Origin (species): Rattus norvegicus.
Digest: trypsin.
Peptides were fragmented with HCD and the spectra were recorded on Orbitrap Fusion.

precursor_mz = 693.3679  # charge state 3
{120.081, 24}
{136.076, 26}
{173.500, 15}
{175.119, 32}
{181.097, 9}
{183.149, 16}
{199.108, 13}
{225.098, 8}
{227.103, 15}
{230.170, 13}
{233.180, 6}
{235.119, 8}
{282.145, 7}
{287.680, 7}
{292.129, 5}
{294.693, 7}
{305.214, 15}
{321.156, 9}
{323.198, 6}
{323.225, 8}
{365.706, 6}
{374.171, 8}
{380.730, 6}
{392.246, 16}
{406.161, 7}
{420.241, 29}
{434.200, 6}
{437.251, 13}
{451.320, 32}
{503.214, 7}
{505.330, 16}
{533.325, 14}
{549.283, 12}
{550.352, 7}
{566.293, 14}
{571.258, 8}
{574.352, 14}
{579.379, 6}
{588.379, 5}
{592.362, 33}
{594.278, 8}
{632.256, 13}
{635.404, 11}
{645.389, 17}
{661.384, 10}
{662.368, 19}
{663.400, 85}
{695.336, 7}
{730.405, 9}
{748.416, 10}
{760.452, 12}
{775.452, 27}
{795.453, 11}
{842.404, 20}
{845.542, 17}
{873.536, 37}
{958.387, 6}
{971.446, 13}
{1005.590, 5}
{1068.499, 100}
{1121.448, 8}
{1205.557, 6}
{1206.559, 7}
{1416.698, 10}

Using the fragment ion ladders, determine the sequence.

Precursor m/z = 693.3679, charge = 3+, neutral mass = 2077.082 Da.

Starting from water plus a proton (19.018), the y series reads from the C-terminus:
y1 175.119: +156.101 = R
y3 437.251: +262.132 = a gap that may be V + Y (this step gives no order)
y4 566.293: +129.042 = E
y5 695.336: +129.043 = E
y6 842.404: +147.068 = F
y7 971.446: +129.042 = E
y8 1068.499: +97.053 = P
y9 1205.557: +137.058 = H
From the last y ion to the whole peptide (MH+): 872.53 = an unresolved gap

Series: b; read from: N-terminus; start: a proton (1.007):
b1 392.246: +391.239 = S with the terminal +304.21
b2 505.330: +113.084 = L/I
b3 592.362: +87.032 = S
b4 663.400: +71.038 = A
b5 760.452: +97.052 = P
b6 873.536: +113.084 = L/I

Partial sequence: (+304.21)-SLSAPLHPEFEE<gap 262.132>R. L is written for L/I.

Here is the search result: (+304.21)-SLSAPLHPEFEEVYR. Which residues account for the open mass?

Gap 262.132 -> VY (262.132)
Calculated mass 2077.080 Da; observed 2077.082 Da.

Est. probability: 0.99
Ions assigned: 120.08 (imm(F)); 136.08 (imm(Y)); 175.12 (y1); 199.11 (int PE-28); 227.10 (int PE); 235.12 (int HP); 305.21 (cleaved tag); 321.16 (y2-17); 374.17 (int PEF); 392.25 (b1); 406.16 (int EFE); 437.25 (y3); 503.21 (int PEFE); 505.33 (b2); 566.29 (y4); 574.35 (b3-18); 592.36 (b3); 594.28 (y9-18^2); 632.26 (int PEFEE); 635.40 (a4); 645.39 (b4-18); 663.40 (b4); 695.34 (y5); 760.45 (b5); 842.40 (y6); 845.54 (a6); 873.54 (b6); 971.45 (y7); 1068.50 (y8); 1205.56 (y9); 1206.56 (y9 iso1)